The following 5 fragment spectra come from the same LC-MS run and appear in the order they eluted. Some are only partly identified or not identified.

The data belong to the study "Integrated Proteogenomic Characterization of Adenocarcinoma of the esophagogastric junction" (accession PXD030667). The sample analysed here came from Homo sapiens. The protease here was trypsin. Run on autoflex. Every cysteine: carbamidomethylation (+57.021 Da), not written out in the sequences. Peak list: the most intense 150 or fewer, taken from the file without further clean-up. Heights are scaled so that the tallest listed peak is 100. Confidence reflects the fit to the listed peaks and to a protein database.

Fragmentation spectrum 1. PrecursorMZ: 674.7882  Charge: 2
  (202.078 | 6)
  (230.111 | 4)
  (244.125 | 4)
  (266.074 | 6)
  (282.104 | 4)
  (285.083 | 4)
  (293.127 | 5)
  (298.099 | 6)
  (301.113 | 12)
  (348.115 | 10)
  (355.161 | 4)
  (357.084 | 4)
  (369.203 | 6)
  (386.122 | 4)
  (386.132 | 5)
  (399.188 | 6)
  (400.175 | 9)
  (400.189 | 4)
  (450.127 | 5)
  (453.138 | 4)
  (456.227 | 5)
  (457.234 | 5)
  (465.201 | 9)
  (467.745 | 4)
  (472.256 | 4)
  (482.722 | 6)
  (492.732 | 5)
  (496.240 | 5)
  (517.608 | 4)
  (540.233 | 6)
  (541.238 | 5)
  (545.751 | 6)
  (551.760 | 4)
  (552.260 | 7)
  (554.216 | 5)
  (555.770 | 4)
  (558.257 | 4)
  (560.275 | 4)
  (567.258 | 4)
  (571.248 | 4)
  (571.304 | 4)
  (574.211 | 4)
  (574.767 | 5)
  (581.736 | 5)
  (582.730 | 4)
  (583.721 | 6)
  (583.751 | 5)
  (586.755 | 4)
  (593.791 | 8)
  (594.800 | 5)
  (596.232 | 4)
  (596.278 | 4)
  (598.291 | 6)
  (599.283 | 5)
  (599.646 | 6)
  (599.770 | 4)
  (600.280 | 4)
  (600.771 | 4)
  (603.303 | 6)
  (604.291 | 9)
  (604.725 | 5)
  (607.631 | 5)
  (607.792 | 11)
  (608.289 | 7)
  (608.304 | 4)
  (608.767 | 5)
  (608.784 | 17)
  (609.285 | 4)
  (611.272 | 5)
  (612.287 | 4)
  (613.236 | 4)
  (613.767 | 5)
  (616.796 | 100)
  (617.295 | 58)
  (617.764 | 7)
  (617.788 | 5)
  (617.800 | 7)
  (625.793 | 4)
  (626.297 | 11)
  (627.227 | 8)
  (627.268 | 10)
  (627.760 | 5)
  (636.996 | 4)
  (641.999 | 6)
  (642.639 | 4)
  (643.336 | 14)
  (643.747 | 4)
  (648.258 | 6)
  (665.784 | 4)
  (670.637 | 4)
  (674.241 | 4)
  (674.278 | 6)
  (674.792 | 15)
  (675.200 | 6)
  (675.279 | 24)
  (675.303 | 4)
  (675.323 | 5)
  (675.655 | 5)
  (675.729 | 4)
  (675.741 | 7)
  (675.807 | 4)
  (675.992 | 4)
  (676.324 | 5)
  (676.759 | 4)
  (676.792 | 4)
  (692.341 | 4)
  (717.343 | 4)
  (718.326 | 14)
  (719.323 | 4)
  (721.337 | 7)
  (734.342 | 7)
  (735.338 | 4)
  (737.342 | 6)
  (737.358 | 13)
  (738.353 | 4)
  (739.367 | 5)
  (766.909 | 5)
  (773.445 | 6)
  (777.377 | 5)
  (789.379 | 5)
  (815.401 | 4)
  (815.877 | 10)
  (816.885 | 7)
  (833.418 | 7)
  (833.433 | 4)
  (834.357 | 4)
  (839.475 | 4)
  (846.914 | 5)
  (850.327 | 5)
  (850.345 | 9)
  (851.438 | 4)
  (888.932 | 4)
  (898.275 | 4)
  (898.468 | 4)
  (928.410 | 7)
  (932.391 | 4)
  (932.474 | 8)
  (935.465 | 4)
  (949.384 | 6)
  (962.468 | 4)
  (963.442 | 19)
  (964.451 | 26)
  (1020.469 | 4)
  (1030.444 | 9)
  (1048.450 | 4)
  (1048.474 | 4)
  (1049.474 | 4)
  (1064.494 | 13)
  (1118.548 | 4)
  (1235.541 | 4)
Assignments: y2 (285.083), y3 (386.132), y7 (850.327), y8 (949.384), y9 (1048.474), y11^2+ (617.764), b3 (301.113), b4 (400.175), b7 (737.358), b9 (963.442), b10 (1064.494), y8-H3PO4 (851.438), y9-H2O (1030.444), y11-H2O^2+ (608.767), b11-H3PO4^2+ (567.258), parent-H3PO4^2+ (625.793), parent-H2O^2+ (665.784), parent^2+ (674.792), y9 M+1 (1049.474)
Top hit: NGEVVHTPETS[+79.9663]V, probability 0.95
Precursor error: -6.6 ppm
Bond coverage: 7 of 11
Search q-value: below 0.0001

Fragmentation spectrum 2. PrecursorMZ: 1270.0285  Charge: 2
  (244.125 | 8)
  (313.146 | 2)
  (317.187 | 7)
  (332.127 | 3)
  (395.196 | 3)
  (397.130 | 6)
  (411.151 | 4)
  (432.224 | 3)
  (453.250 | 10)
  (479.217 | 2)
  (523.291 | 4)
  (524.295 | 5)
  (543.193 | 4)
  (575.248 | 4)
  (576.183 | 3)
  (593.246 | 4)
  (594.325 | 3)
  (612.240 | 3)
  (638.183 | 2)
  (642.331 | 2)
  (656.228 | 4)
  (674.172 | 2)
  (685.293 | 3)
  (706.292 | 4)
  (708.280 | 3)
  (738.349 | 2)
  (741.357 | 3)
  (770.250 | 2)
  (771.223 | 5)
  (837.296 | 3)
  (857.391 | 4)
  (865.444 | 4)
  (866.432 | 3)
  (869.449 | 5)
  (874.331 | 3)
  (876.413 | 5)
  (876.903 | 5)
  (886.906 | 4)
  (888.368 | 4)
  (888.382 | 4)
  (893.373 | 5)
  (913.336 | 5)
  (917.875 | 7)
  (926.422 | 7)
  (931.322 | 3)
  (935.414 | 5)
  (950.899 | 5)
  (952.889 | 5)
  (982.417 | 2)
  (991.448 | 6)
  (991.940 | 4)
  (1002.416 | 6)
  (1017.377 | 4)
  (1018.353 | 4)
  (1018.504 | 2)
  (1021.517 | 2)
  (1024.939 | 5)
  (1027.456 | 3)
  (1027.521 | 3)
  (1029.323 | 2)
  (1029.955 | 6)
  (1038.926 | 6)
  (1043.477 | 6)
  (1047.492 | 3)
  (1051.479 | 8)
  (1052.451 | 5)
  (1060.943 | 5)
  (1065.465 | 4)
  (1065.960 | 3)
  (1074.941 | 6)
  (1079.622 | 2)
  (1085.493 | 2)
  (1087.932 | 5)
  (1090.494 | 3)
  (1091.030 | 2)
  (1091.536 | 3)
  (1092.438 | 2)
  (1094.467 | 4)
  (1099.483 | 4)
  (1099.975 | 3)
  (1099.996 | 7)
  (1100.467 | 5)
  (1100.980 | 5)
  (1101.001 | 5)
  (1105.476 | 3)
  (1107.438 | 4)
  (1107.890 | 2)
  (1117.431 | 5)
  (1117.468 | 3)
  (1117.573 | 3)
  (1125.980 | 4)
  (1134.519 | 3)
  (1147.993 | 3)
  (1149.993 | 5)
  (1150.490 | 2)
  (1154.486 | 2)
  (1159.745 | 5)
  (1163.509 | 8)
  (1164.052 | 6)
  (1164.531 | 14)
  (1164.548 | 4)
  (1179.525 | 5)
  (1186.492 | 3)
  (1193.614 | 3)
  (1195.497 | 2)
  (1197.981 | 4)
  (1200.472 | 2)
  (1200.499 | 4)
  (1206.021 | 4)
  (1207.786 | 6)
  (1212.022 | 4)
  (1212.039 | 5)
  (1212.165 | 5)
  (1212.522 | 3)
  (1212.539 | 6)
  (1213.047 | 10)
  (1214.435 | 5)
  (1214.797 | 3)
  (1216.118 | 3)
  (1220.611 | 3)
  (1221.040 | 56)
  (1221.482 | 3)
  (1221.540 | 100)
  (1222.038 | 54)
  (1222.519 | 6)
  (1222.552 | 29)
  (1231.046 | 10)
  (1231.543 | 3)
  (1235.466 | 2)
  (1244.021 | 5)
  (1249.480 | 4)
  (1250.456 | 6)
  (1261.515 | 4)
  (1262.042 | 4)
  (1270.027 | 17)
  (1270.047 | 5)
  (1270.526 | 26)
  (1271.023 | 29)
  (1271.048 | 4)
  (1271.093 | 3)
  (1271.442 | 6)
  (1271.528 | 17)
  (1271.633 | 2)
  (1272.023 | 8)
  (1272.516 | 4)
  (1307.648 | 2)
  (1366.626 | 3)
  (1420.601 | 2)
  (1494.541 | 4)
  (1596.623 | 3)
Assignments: y5 (523.291), y6 (594.325), y9 (865.444), y13 (1307.648), y17^2+ (876.413), y19^2+ (991.448), b2 (244.125), b20^2+ (1087.932), y11-H2O (1117.573), y21-H3PO4^2+ (1099.483), b3-H3PO4 (313.146), b5-H3PO4 (575.248), b6-H2O (770.250), b6-NH3 (771.223), b8-NH3 (1029.323), b10-H2O (1214.435), b11-H3PO4 (1249.480), b20-H3PO4^2+ (1038.926), b22-H3PO4^2+ (1147.993), parent-H3PO4^2+ (1221.040), parent-NH3^2+ (1261.515), parent-H3PO4^2+ M+1 (1221.540), parent-H3PO4^2+ M+2 (1222.038)
Top hit: DKS[+79.9663]FDDEESVDGNRPSSAASAFK, probability 0.75; else DKSFDDEES[+79.9663]VDGNRPSSAASAFK, probability 0.10
Positional isomers that this scan does not fully resolve.

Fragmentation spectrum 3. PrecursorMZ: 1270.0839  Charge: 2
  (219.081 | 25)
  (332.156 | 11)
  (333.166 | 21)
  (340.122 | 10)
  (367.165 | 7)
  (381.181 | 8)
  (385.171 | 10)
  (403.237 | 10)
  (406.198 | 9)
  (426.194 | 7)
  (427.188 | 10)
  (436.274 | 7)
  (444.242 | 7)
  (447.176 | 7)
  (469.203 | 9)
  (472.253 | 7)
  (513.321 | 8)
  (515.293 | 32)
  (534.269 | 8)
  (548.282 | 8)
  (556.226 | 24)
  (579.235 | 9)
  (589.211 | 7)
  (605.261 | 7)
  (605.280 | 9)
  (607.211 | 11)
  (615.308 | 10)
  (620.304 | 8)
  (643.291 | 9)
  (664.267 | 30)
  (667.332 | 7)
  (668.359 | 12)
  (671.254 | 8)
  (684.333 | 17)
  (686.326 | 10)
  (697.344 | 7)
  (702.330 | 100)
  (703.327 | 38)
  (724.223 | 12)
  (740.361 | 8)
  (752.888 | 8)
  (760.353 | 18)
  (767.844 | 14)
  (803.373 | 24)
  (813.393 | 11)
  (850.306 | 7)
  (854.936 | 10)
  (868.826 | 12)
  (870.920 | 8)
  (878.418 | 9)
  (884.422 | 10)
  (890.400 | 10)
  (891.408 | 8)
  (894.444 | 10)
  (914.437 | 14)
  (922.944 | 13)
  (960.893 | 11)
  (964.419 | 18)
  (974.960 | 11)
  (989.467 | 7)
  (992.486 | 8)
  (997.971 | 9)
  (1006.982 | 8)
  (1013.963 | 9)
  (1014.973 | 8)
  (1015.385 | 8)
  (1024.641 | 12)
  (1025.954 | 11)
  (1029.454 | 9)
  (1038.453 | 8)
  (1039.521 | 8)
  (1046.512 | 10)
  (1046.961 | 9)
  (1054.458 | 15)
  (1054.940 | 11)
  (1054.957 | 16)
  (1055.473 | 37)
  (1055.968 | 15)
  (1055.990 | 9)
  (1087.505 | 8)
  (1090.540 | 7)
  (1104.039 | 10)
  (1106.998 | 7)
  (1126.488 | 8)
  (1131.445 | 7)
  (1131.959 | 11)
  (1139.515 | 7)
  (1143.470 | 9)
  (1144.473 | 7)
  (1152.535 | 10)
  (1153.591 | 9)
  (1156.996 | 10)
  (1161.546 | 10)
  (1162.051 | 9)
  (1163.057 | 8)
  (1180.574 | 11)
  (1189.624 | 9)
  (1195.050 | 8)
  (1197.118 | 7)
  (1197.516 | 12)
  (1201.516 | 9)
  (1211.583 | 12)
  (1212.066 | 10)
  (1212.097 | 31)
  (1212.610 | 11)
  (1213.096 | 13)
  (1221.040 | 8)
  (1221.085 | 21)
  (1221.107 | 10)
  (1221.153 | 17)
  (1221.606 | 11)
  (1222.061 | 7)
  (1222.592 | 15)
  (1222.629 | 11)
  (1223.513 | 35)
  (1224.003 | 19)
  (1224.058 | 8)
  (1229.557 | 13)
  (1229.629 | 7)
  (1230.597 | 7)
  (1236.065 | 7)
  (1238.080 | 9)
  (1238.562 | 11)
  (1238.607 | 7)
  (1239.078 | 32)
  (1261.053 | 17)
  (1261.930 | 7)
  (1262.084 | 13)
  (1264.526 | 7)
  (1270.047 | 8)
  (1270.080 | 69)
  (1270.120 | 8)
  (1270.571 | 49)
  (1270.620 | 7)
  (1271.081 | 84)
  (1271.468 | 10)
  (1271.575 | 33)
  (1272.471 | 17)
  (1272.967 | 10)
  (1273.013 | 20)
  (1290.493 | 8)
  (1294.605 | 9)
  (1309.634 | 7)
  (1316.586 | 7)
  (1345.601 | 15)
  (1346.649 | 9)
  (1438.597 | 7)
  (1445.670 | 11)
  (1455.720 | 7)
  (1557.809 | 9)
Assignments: y5 (605.280), y6 (702.330), y7 (803.373), y8 (890.400), y9 (989.467), y13 (1445.670), y17^2+ (922.944), b2 (219.081), y11-H2O (1229.557), y16-NH3^2+ (870.920), y17-NH3^2+ (914.437), y21-NH3^2+ (1152.535), b7-H3PO4 (684.333), parent-H3PO4^2+ (1221.085), parent-CH4SO^2+ (1238.080), parent-H2O^2+ (1261.053), parent^2+ (1270.080), internal PAEEE (556.226), internal PEEVST (643.291), y6 M+1 (703.327), y8 M+1 (891.408), parent^2+ M+1 (1270.571), parent^2+ M+2 (1271.081), parent^2+ M+3 (1271.575)
Top hit: AM[+15.9949]IVPS[+79.9663]SPSKTPEEVSTPAEEEK, probability 0.35; else AM[+15.9949]IVPSS[+79.9663]PSKTPEEVSTPAEEEK, probability 0.25; else AM[+15.9949]IVPSSPSKT[+79.9663]PEEVSTPAEEEK, probability 0.20; else AM[+15.9949]IVPSSPS[+79.9663]KTPEEVSTPAEEEK, probability 0.05
Positional isomers that this scan does not fully resolve.

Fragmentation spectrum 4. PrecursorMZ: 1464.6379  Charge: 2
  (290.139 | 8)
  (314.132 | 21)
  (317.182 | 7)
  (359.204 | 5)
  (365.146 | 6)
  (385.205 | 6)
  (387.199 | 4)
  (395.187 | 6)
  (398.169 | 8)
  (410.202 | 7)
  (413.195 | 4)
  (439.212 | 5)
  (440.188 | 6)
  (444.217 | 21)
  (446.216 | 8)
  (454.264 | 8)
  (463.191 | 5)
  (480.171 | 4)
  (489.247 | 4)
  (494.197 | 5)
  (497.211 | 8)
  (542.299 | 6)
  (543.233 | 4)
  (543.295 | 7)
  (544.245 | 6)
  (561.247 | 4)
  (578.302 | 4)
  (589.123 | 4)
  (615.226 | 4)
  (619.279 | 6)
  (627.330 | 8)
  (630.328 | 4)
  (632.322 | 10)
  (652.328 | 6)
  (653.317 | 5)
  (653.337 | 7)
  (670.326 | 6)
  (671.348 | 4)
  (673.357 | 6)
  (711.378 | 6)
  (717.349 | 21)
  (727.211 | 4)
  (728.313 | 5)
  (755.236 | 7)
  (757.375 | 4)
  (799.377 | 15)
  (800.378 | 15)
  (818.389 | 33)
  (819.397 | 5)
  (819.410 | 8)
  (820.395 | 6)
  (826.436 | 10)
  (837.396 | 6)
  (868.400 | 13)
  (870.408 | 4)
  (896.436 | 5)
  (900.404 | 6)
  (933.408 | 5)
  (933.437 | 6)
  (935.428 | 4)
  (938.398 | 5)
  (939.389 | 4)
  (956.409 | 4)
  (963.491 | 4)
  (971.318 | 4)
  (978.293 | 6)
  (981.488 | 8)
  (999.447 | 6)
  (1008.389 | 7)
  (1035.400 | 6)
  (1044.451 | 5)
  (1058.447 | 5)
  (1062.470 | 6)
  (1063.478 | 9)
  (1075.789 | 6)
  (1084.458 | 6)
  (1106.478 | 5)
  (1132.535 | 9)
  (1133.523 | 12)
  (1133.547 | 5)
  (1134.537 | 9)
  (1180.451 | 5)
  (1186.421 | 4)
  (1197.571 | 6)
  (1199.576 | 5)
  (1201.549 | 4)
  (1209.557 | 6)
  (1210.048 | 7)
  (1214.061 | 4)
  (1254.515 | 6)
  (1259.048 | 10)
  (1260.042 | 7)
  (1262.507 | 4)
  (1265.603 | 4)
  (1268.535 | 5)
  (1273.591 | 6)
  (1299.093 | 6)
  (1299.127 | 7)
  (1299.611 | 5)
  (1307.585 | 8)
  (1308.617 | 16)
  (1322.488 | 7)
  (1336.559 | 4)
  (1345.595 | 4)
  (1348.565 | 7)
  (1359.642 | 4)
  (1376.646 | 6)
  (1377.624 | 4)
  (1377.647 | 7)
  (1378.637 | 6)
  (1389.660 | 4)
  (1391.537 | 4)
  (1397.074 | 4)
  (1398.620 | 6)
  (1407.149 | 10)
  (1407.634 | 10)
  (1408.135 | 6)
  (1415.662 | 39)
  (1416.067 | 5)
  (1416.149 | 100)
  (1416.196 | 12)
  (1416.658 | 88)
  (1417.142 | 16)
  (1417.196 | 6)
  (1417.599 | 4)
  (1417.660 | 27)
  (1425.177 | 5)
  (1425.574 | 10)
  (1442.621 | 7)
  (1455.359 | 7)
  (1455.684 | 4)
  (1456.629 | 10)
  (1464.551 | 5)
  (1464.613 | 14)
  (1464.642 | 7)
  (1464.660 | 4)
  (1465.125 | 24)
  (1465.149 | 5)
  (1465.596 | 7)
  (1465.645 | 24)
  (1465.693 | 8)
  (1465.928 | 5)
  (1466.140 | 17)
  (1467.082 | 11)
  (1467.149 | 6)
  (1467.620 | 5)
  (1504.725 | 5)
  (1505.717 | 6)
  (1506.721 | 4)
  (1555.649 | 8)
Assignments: y3 (387.199), y4 (444.217), y5 (543.295), y6 (630.328), y7 (717.349), y8 (818.389), y9 (933.437), y11 (1132.535), y13 (1376.646), y14 (1504.725), b3 (314.132), b7 (799.377), b19^2+ (1106.478), y10-NH3 (1044.451), y13-NH3 (1359.642), y22-H3PO4^2+ (1209.557), y23-H2O^2+ (1299.093), b4-H2O (395.187), b6-H2O (652.328), b6-NH3 (653.317), b8-H2O (868.400), b9-H2O (1035.400), b10-H3PO4 (1084.458), b11-H3PO4 (1197.571), parent-H3PO4^2+ (1415.662), parent^2+ (1464.642), internal EPVK (454.264), b7 M+1 (800.378), y8 M+1 (819.397), y11 M+1 (1133.547), y13 M+1 (1377.647), parent^2+ M+1 (1465.149), y14 M+1 (1505.717), y14 M+2 (1506.721)
Top hit: SEPVKEESS[+79.9663]ELEQPFAQDTSSVGPDR, probability 0.50; else SEPVKEES[+79.9663]SELEQPFAQDTSSVGPDR, probability 0.50
Positional isomers that this scan does not fully resolve.

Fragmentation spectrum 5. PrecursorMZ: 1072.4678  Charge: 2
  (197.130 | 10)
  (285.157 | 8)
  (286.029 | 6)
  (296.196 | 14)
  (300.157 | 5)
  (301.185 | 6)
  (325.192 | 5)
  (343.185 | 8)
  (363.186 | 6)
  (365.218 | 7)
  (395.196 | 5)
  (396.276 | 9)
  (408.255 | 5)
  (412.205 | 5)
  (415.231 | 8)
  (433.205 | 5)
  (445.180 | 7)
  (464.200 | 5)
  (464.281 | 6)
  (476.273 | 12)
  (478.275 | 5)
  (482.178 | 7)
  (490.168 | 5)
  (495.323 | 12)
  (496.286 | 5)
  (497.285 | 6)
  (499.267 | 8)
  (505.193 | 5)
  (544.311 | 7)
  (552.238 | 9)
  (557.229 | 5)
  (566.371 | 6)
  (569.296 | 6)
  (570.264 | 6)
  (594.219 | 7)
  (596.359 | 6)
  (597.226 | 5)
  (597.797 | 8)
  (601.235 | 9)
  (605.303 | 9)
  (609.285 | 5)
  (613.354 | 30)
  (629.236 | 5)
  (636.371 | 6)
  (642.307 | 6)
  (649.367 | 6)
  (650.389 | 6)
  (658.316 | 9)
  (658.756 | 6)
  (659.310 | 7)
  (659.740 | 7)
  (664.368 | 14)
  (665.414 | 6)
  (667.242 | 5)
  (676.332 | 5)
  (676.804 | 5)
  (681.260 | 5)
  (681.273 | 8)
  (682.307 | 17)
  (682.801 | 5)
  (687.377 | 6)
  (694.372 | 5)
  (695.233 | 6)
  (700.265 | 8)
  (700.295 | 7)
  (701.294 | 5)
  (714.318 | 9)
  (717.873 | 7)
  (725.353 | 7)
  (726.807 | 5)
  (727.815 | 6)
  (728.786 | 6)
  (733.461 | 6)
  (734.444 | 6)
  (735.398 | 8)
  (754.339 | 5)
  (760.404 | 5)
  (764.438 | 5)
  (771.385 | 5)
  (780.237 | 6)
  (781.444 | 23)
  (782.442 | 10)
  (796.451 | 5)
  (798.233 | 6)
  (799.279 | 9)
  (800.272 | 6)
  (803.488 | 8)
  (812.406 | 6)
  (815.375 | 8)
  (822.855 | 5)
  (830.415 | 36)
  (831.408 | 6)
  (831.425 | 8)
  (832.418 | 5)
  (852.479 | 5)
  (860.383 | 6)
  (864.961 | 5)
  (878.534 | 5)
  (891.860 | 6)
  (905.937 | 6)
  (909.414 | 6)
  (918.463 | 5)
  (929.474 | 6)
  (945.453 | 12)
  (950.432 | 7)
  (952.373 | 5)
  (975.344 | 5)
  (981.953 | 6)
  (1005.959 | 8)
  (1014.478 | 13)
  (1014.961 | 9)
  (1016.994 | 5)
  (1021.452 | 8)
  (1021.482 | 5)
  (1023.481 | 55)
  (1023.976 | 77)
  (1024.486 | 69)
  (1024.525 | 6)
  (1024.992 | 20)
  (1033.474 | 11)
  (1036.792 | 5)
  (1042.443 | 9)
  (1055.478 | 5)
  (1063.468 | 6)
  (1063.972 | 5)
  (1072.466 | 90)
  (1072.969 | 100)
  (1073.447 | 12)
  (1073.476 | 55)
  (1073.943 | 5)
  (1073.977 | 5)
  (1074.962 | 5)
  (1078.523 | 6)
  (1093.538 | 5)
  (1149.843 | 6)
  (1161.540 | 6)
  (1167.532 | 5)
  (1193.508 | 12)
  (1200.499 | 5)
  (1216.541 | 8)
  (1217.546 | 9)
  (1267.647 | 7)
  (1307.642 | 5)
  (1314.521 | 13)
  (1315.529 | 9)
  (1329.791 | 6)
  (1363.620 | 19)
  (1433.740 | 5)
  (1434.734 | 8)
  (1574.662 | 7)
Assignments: y3 (363.186), y4 (476.273), y5 (605.303), y7 (830.415), y8 (945.453), b2 (343.185), b4 (597.226), b6 (799.279), b10 (1314.521), y7-H2O (812.406), b3-H3PO4 (412.205), b10-H3PO4 (1216.541), b16-H3PO4^2+ (950.432), parent-H3PO4^2+ (1023.481), parent-H2O^2+ (1063.468), parent^2+ (1072.466), y7 M+1 (831.425), parent-H3PO4^2+ M+1 (1023.976), parent-H3PO4^2+ M+2 (1024.486), parent-H3PO4^2+ M+3 (1024.992), parent-H2O^2+ M+1 (1063.972), parent^2+ M+1 (1072.969), parent^2+ M+2 (1073.476), parent^2+ M+3 (1073.977), b10-H3PO4 M+1 (1217.546), b10 M+1 (1315.529)
Top hit: RWS[+79.9663]SSDWTLDPQELESK, probability 0.35; else RWSS[+79.9663]SDWTLDPQELESK, probability 0.35; else RWSSS[+79.9663]DWTLDPQELESK, probability 0.30
Positional isomers that this scan does not fully resolve.